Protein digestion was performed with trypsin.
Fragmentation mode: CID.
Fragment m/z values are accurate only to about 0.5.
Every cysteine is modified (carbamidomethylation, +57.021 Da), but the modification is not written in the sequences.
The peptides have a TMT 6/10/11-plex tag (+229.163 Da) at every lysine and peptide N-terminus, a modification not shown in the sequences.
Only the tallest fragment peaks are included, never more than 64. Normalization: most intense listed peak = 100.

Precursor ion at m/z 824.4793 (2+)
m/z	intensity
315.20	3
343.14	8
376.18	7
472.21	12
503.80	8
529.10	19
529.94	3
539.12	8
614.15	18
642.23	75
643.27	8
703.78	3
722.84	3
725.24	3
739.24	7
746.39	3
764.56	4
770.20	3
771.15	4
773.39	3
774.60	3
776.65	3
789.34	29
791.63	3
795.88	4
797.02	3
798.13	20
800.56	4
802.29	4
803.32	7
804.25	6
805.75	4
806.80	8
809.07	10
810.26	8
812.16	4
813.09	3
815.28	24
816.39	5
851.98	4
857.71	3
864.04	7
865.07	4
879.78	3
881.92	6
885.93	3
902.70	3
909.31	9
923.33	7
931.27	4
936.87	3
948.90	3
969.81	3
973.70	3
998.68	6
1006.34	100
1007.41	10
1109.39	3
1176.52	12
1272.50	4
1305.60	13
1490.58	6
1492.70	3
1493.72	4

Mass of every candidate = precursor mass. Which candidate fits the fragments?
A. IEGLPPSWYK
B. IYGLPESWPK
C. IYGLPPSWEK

Answer: A
Match counts for b and y ions: 17 for A, 7 for B and 5 for C.

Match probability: 99%
Assignments: a1 315.20; b1 343.14; y1 376.18; b2 472.21; y6 2+ 503.80; b3 529.10; b3 iso1 529.94; y2 539.12; a4 614.15; b4 642.23; b4 iso1 643.27; y3 725.24; b5 739.24; y4 812.16; prec-H2O 2+ 815.28; y5 909.31; b7 923.33; y6 1006.34; y6 iso1 1007.41; b8 1109.39; y8 1176.52; b9 1272.50; y9 1305.60